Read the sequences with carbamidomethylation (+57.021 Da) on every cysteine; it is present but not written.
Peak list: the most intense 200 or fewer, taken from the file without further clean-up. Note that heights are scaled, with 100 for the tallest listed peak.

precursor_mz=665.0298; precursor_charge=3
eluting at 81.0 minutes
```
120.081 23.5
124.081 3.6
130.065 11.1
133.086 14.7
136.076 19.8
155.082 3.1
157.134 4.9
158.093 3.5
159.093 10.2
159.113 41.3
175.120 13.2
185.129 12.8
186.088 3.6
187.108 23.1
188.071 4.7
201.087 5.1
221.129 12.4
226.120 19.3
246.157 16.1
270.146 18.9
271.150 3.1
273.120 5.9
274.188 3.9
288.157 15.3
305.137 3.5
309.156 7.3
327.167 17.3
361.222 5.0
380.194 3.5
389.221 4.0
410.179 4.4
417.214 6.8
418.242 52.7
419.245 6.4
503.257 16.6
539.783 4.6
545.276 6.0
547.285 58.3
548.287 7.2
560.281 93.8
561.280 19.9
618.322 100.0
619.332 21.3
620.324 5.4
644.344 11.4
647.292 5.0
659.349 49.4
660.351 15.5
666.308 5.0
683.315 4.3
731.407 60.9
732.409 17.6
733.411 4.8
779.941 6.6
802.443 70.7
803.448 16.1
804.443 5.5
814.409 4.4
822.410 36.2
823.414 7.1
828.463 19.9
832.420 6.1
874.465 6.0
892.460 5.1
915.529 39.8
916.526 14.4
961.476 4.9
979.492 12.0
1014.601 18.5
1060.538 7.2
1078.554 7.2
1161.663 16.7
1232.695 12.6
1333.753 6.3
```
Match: SVTFPQTAFVLALAEGSVR - 99%
Modified residues: none; Error: -0.2 ppm; Residues the ladder does not order: S1-V2, P5-Q6
Peak identities:
120.081 imm F
157.134 int(LA-CO)
158.093 y1-NH3
159.113 a2
175.120 y1
185.129 int(LA)
187.108 b2
201.087 int(AE)
226.120 int(PQ)
270.146 b3-H2O
271.150 b3-H2O+i
274.188 y2
288.157 b3
309.156 int(PQT-H2O)
327.167 int(PQT)
361.222 y3
417.214 b4-H2O
418.242 y4
419.245 y4+i
545.276 int(PQTAF)
547.285 y5
548.287 y5+i
618.322 y6
644.344 int(PQTAFV)
731.407 y7
732.409 y7+i
733.411 y7+2i
779.941 y15^2
802.443 y8
803.448 y8+i
814.409 b8-H2O
832.420 b8
915.529 y9
916.526 y9+i
961.476 b9-H2O
979.492 b9
1014.601 y10
1078.554 b10
1161.663 y11
1232.695 y12
1333.753 y13

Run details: The sample was digested using trypsin. Setup: Q Exactive, HCD.